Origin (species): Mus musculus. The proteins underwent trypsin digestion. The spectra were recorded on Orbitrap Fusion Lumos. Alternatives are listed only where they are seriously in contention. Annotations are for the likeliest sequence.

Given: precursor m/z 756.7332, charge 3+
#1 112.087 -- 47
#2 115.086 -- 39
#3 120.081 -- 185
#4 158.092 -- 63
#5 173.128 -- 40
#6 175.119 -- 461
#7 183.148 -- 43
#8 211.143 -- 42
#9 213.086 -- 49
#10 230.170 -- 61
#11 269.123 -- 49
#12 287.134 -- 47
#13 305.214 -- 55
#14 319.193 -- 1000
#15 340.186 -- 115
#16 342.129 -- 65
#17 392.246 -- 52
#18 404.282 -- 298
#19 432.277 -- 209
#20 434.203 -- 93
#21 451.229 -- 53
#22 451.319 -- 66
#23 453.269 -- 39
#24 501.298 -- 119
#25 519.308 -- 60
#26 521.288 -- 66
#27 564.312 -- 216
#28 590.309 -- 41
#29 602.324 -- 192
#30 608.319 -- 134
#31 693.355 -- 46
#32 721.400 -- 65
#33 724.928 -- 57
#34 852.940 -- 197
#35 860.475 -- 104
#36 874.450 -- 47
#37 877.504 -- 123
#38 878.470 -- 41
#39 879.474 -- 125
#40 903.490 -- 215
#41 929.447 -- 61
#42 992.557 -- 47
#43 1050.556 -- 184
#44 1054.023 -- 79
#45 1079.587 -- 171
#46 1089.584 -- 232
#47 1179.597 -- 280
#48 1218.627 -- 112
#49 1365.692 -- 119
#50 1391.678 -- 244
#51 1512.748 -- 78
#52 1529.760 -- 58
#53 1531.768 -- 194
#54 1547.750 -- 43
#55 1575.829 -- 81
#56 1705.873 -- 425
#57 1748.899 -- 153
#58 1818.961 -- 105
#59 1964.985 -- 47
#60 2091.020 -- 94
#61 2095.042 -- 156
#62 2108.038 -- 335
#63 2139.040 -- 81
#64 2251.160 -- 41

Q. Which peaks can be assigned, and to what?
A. 175.119: y1 +R | 451.229: y3 +FE | 564.312: y4 +I | 693.355: y5 +E | 903.490: y7 +PL | 1050.556: y8 +F | 1179.597: y9 +E | 590.309: y9++ | 1391.678: y11 +PD | 874.450: y14++ +SIR | 392.246: b1 +(tmtpro)-S | 521.288: b2 +E | 608.319: b3 +S | 721.400: b4 +I | 877.504: b5 +R | 1089.584: b7 +PD | 1218.627: b8 +E | 1365.692: b9 +F | 1575.829: b11 +PL | 852.940: b12++ +E | 158.092: y1-NH3 | 287.134: y2-NH3 | 434.203: y3-NH3 | 1529.760: y12-H2O | 860.475: b5-NH3 | 183.148: internal-PL-CO | 211.143: internal-PL | 213.086: internal-PD | 340.186: internal-PLE | 342.129: internal-PDE | 453.269: internal-PLEI | 112.087: immonium R-NH3 | 120.081: immonium F | 305.214: whole tag

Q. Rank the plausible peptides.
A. (tmtpro)-SESIRPDEFPLEIFER
Match probability: 99%
Close rivals: none

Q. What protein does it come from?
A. 1-phosphatidylinositol 4,5-bisphosphate phosphodiesterase beta-3 (Plcb3, P51432), residues 200 to 215.

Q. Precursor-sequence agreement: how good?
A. The error is +0.8 ppm relative to the theoretical m/z of 756.7326.

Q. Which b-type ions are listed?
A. b1, b2, b3, b4, b5, b7, b8, b9, b11 and b12.

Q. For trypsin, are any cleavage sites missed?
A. There are none.